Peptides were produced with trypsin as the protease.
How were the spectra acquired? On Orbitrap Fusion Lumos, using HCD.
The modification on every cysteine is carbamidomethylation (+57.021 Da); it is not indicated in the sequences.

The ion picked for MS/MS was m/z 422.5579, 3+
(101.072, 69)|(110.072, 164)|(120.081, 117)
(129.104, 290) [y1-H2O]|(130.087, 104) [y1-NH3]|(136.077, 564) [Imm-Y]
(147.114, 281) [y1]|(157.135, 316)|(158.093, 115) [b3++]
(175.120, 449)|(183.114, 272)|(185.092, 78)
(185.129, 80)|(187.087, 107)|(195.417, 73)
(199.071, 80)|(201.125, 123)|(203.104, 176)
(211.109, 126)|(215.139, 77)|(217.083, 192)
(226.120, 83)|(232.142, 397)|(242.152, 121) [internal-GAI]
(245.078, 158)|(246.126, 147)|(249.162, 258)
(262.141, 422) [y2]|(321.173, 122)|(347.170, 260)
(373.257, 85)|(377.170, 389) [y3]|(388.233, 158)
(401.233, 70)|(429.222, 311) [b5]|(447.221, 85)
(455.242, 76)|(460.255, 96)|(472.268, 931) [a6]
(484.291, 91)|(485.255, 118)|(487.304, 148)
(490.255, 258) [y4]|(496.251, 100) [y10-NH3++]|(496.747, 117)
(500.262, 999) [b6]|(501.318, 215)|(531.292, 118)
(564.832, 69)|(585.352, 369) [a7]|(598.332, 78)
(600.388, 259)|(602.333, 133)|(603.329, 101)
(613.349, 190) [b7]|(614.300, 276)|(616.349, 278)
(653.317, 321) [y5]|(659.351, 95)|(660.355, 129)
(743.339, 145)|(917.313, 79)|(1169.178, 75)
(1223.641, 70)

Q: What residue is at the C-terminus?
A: It is lysine (K).

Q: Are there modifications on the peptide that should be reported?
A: None to report.

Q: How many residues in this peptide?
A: Length: 12 residues.

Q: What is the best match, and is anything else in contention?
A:
- RTGGGAIYIDDK - secure

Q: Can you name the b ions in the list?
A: b3, b5, b6 and b7.